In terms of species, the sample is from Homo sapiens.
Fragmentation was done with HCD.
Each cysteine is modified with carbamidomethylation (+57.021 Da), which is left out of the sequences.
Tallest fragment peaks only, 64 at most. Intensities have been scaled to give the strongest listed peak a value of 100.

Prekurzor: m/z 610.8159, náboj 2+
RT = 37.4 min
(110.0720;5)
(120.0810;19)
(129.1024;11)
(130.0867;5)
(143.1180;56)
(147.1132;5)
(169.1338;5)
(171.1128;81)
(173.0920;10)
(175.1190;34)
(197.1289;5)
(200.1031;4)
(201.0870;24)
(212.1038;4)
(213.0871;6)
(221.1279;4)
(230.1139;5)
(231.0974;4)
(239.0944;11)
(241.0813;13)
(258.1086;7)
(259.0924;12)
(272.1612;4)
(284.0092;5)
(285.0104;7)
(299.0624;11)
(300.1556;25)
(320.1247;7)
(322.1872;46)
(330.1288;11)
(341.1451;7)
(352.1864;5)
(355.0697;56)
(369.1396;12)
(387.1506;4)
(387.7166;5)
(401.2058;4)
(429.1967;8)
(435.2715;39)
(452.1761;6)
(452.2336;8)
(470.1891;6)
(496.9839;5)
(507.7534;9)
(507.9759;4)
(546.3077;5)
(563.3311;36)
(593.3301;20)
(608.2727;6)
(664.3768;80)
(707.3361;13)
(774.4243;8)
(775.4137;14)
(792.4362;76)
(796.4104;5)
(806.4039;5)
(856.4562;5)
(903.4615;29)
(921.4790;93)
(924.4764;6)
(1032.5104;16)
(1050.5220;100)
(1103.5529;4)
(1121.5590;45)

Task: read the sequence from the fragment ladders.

Neutral precursor mass: 1219.617 Da, from m/z 610.8159 at charge 2+.

y series, reading in from the C-terminus, initial value water plus a proton (19.018):
y1 175.1190: +156.1012 = R
y2 322.1872: +147.0682 = F
y3 435.2715: +113.0843 = L/I
y4 563.3311: +128.0596 = Q
y5 664.3768: +101.0457 = T
y6 792.4362: +128.0594 = Q
y7 921.4790: +129.0428 = E
y8 1050.5220: +129.0430 = E
y9 1121.5590: +71.0370 = A
Gap between the last y ion and the whole peptide (MH+): 99.07 = V

The b series is read from the N-terminus and starts from a proton (1.007):
b2 171.1128: +170.1055 = a gap (could be A + V, or G + L/I, in either order)
b3 300.1556: +129.0428 = E
b4 429.1967: +129.0411 = E

Sequence matched: VAEEQTQLFR (theoretical mass 1219.620 Da). Caveat: nothing in these steps tells L from I.

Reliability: 0.99
Peak identities: 1050.5220 [y8], 921.4790 [y7], 171.1128 [b2], 664.3768 [y5], 792.4362 [y6], 143.1180 [a2], 322.1872 [y2], 1121.5590 [y9], 435.2715 [y3], 563.3311 [y4], 175.1190 [y1], 903.4615 [y7-H2O], 300.1556 [b3], 201.0870 [int AE], 120.0810 [imm(F)], 1032.5104 [y8-H2O], 775.4137 [y6-NH3], 241.0813 [int EE-H2O], 259.0924 [int EE], 369.1396 [int EEQ-H2O], 330.1288 [int AEE], 173.0920 [int AE-CO], 429.1967 [b4], 452.2336 [y7-H2O 2+], 774.4243 [y6-H2O], 258.1086 [int EQ], 546.3077 [y4-NH3], 387.7166 [y6-H2O 2+], 230.1139 [int QT], 272.1612 [a3], 212.1038 [int QT-H2O], 387.1506 [int EEQ], 401.2058 [a4], 1103.5529 [y9-H2O], 231.0974 [int EE-CO]